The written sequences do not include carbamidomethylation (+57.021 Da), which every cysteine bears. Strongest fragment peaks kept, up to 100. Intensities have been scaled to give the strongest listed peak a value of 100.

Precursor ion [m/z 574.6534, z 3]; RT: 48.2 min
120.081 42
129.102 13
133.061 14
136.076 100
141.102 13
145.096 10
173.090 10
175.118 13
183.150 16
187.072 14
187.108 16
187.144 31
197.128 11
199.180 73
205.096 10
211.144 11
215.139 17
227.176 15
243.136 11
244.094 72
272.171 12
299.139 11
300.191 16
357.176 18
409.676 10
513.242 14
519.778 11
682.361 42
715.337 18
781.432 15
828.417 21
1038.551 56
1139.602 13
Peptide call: LLDQLTPLITTHDGGK (confidence 90%)
Chemical formula: C76H128N20O25 | Theoretical neutral mass: 1720.9359 Da | Precursor mass error: +1.4 ppm | Backbone bonds with an ion: 7 of 15 | Source protein: Beta-galactosidase (CCNA_02891, A0A0H3CBS5) | Order taken from the database: D3-L5, H12-K16
Peaks accounted for:
ion	m/z
y1-H2O	129.102
y2-NH3	187.108
a2	199.180
b2	227.176
y6-NH3++	299.139
internal-LDQ	357.176
y5	513.242
y10++	519.778
y13-NH3++	682.361
y7	715.337
b7	781.432
y8	828.417
y10	1038.551
y11	1139.602

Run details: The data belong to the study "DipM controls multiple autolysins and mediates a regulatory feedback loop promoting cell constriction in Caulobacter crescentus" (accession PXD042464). Source species: Caulobacter vibrioides. The study maps protein interaction partners of the cell-division regulator DipM and its autolysin targets in Caulobacter crescentus by crosslinking co-immunoprecipitation and mass spectrometry. These runs belong to the SdpA-FLAG bait experiment, in which the FLAG-tagged lytic transglycosylase SdpA is compared with an untagged SdpA control strain. Conditions of this sample: strain: NA1000 derivative; material: cells; extract: anti-FLAG co-immunoprecipitation after formaldehyde crosslinking. enzyme=trypsin. Fragmentation was carried out by HCD, with Q Exactive Plus as the instrument.